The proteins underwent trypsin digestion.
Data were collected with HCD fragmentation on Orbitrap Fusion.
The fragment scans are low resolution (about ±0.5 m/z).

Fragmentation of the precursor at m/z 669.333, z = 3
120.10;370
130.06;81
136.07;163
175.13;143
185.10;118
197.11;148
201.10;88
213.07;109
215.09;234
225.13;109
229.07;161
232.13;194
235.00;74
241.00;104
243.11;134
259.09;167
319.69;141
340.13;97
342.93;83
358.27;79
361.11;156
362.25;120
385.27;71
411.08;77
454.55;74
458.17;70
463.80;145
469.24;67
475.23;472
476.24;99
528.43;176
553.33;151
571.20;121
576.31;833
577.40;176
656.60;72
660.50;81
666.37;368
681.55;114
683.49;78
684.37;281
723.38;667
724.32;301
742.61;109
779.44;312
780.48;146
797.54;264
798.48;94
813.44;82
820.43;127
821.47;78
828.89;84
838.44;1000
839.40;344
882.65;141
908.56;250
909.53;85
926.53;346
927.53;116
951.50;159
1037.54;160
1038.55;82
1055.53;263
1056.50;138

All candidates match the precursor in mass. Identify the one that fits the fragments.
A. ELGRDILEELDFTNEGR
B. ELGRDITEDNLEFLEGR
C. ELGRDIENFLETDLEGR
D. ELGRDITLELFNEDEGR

A
For the b and y ions, the match counts are 20 for A, 10 for B, 12 for C and 10 for D.

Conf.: 0.99
Fragment matches: [(120.10, "imm. F"), (175.13, "y1"), (215.09, "a2 or y2-NH3"), (225.13, "b2-H2O"), (232.13, "y2"), (243.11, "b2"), (342.93, "b6²⁺"), (361.11, "y3"), (458.17, "y4-NH3"), (463.80, "b8²⁺"), (475.23, "y4"), (528.43, "b9²⁺"), (553.33, "b5-H2O"), (571.20, "b5"), (576.31, "y5"), (577.40, "y5 iso1"), (666.37, "b6-H2O"), (684.37, "b6"), (723.38, "y6"), (724.32, "y6 iso1"), (779.44, "b7-H2O"), (797.54, "b7"), (798.48, "b7 iso1"), (820.43, "y7-H2O"), (838.44, "y7"), (839.40, "y7 iso1"), (882.65, "y15²⁺"), (908.56, "b8-H2O"), (909.53, "b8-H2O iso1"), (926.53, "b8"), (927.53, "b8 iso1"), (951.50, "y8"), (1037.54, "b9-H2O"), (1038.55, "b9-H2O iso1"), (1055.53, "b9"), (1056.50, "b9 iso1")]